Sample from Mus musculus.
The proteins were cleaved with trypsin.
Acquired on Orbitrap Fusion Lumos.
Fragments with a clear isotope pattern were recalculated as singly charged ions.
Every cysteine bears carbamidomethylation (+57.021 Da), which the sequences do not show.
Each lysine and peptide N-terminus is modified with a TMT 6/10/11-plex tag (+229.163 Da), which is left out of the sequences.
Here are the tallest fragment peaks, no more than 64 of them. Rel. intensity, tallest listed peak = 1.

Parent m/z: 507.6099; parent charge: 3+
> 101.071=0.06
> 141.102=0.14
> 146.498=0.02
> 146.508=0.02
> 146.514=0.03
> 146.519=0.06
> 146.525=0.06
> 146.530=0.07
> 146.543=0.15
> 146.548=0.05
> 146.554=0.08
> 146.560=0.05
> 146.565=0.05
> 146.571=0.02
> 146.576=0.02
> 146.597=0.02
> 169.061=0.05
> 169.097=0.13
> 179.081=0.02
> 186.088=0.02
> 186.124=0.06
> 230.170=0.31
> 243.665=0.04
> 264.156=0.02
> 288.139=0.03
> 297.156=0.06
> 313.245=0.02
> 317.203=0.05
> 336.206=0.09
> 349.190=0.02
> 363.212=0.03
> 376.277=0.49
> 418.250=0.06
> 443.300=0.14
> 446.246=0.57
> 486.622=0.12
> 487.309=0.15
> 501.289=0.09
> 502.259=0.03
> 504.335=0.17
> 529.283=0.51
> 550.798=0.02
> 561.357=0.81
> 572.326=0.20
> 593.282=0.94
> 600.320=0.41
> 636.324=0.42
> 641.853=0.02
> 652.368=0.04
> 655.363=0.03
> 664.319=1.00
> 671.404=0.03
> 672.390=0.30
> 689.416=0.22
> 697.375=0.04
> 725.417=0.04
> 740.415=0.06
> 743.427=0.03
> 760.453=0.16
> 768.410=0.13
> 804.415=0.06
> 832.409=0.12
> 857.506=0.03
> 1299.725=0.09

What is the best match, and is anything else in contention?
{"SEM[Oxidation]APAQGQK": "99%"}

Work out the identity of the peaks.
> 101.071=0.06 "immonium Q"
> 141.102=0.14 "int. AP-CO"
> 146.498=0.02 "n/a"
> 146.508=0.02 "n/a"
> 146.514=0.03 "n/a"
> 146.519=0.06 "n/a"
> 146.525=0.06 "n/a"
> 146.530=0.07 "n/a"
> 146.543=0.15 "n/a"
> 146.548=0.05 "n/a"
> 146.554=0.08 "n/a"
> 146.560=0.05 "n/a"
> 146.565=0.05 "n/a"
> 146.571=0.02 "n/a"
> 146.576=0.02 "n/a"
> 146.597=0.02 "n/a"
> 169.061=0.05 "n/a"
> 169.097=0.13 "int. AP"
> 179.081=0.02 "n/a"
> 186.088=0.02 "int. QG"
> 186.124=0.06 "n/a"
> 230.170=0.31 "tag ion"
> 243.665=0.04 "n/a"
> 264.156=0.02 "n/a"
> 288.139=0.03 "n/a"
> 297.156=0.06 "int. PAQ"
> 313.245=0.02 "n/a"
> 317.203=0.05 "b1"
> 336.206=0.09 "n/a"
> 349.190=0.02 "n/a"
> 363.212=0.03 "n/a"
> 376.277=0.49 "y1"
> 418.250=0.06 "a2"
> 443.300=0.14 "n/a"
> 446.246=0.57 "b2"
> 486.622=0.12 "n/a"
> 487.309=0.15 "y2-NH3"
> 501.289=0.09 "n/a"
> 502.259=0.03 "n/a"
> 504.335=0.17 "y2"
> 529.283=0.51 "b3-CH4SO"
> 550.798=0.02 "n/a"
> 561.357=0.81 "y3"
> 572.326=0.20 "n/a"
> 593.282=0.94 "b3"
> 600.320=0.41 "b4-CH4SO"
> 636.324=0.42 "a4"
> 641.853=0.02 "n/a"
> 652.368=0.04 "n/a"
> 655.363=0.03 "n/a"
> 664.319=1.00 "b4"
> 671.404=0.03 "y4-H2O"
> 672.390=0.30 "y4-NH3"
> 689.416=0.22 "y4"
> 697.375=0.04 "b5-CH4SO"
> 725.417=0.04 "n/a"
> 740.415=0.06 "n/a"
> 743.427=0.03 "y5-NH3"
> 760.453=0.16 "y5"
> 768.410=0.13 "b6-CH4SO"
> 804.415=0.06 "a6"
> 832.409=0.12 "b6"
> 857.506=0.03 "y6"
> 1299.725=0.09 "n/a"

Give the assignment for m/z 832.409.
The annotation at m/z 832.409 is b6, which stands for the first 6 residues (SEMAPA), charge 1+.

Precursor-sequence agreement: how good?
Computed m/z 507.6096, giving +0.6 ppm error.

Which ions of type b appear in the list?
b1, b2, b3, b4 and b6.

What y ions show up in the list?
y1, y2, y3, y4, y5 and y6.